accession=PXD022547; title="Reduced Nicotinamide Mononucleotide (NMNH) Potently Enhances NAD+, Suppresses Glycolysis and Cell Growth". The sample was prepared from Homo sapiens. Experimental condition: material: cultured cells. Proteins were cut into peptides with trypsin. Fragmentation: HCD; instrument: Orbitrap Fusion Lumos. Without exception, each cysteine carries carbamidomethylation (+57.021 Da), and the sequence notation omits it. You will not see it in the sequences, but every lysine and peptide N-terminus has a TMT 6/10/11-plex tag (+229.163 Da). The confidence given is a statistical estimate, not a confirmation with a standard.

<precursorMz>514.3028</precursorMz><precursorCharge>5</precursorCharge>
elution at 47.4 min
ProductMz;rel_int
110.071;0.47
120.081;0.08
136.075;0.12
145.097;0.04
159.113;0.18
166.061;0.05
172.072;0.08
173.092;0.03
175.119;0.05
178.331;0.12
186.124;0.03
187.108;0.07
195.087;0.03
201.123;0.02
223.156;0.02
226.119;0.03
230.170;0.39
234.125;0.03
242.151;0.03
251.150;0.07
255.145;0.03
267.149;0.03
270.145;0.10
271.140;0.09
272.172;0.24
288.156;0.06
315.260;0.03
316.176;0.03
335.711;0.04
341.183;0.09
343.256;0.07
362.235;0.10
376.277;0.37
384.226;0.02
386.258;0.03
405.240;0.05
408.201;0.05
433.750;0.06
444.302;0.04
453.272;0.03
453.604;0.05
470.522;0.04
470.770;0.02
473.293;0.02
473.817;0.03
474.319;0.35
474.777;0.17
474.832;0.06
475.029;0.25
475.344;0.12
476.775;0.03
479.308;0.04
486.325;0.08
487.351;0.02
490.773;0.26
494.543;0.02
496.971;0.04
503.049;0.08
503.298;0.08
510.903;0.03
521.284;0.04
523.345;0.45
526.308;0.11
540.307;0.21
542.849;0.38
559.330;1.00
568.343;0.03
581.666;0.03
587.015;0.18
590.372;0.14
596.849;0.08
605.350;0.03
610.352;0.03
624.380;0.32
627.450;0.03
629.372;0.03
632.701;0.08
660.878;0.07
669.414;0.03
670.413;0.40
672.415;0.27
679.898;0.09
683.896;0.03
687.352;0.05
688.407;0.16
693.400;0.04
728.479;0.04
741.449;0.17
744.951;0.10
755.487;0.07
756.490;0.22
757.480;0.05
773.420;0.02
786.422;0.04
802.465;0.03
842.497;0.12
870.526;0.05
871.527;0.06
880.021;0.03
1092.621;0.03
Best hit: LTDIHGNVLQYHKDVK [99%]
Chemical formula: C108[13C]12H194N27[15N]3O31
Calculated monoisotopic mass: 2566.4840 Da
Mass error: -2.5 ppm
Backbone bonds with an ion: 15 of 15
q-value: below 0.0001
Protein's organism: Homo sapiens
Precursor neutral mass: 2566.478 Da
Assigned peaks:
110.071	Imm-H
136.075	Imm-Y
172.072	internal GN
195.087	internal HG
223.156	internal IH-CO
230.170	cleaved tag
242.151	internal LQ
251.150	internal IH
271.140	internal GNV
315.260	a1
343.256	b1
362.235	y5+++
376.277	y1
384.226	internal GNVL
405.240	b5++
408.201	internal HGNV
433.750	b6++
444.302	b2
473.293	internal KD
474.319	y4++
475.344	y2
490.773	b7++
496.971	y8+++
510.903	parent-NH3^5
540.307	b8++
542.849	y5++
559.330	b3
587.015	y11+++
590.372	y3
596.849	b9++
610.352	internal HKD
624.380	y6++
632.701	y12+++
660.878	b10++
672.415	b4
679.898	y7-NH3++
688.407	y7++
744.951	y8++
773.420	internal YHKD
842.497	y10-H2O++
880.021	y11++